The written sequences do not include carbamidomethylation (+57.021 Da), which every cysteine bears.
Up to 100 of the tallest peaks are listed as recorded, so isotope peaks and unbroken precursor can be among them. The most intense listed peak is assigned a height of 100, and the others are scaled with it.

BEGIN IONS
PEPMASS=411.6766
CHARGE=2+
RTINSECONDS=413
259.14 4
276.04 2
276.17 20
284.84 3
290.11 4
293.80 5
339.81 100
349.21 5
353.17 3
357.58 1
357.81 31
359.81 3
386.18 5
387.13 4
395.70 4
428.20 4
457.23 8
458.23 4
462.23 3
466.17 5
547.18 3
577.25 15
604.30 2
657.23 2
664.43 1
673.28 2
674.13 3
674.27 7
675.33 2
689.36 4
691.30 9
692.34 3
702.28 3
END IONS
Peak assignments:
276.17,y2 +TR
462.23,y4 +AD
577.25,y5 +D
691.30,y6 +N
547.18,b5
259.14,y2-NH3
673.28,y6-H2O
674.27,y6-NH3
Hits:
1. MNDADTR (prob. 0.99)
Molecular formula: C30H51N11O14S
Share of listed intensity explained: 23%
Cleavages seen: 4 of 6
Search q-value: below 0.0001
Protein match: PaaI-family thioesterase (CCNA_03761, A0A0H3CFV5)
Organism: Caulobacter vibrioides
Measured neutral mass: 821.339 Da
Order taken from the database: A4-D5, T6-R7

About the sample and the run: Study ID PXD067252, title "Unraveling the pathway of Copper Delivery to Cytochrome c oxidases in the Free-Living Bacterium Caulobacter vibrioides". The material is from Caulobacter vibrioides NA1000. Conditions of this sample: strain: NA1000; material: whole cells. Digested with trypsin. Source instrument: timsTOF Pro.